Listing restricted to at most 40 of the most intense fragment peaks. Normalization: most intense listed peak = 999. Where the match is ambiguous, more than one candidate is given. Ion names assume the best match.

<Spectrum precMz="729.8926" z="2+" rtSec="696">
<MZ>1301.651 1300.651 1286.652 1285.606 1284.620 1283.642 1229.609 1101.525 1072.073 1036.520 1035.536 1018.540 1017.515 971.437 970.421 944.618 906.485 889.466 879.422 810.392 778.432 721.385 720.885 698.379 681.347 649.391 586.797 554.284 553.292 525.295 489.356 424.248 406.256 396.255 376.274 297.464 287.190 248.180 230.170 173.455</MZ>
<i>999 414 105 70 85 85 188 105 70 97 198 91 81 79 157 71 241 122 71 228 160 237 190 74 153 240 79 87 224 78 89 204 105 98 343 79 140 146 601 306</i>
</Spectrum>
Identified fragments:
230.17 → cleaved tag
287.19 → b1
376.27 → y1
396.26 → a2
424.25 → b2
489.36 → y2
525.30 → a3
553.29 → b3
586.80 → y7++
649.39 → y3
681.35 → b4
720.89 → precursor-H2O++
721.39 → precursor-H2O++ M+1
778.43 → y4
810.39 → b5
889.47 → y5-NH3
906.49 → y5
970.42 → b6
1017.52 → y6-H2O
1035.54 → y6
Best match: [TMT6plex]-GHEQEC[Carbamidomethyl]IK[TMT6plex] (99%)
Mods: a TMT 6/10/11-plex tag on the N-terminus, carbamidomethylation on C6 and a TMT 6/10/11-plex tag on K8
Elemental formula: C56[13C]8H105N15[15N]2O19S
Monoisotopic mass: 1457.7702 Da
Explained intensity: 54%
Cleavages seen: 7 of 7
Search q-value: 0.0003
Taxon: Arabidopsis thaliana
Measured neutral mass: 1457.771 Da

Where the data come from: Taxonomy: Arabidopsis thaliana. Quantitative proteomics of Arabidopsis thaliana seedlings comparing the gr1 mutant with wild type. Samples were TMT 6-plex labelled, pooled and fractionated by high pH reverse-phase HPLC, so each run is one fraction of the mixed sample. The sample: material: seedling. Protease for the digest: trypsin. Setup: Q Exactive, HCD.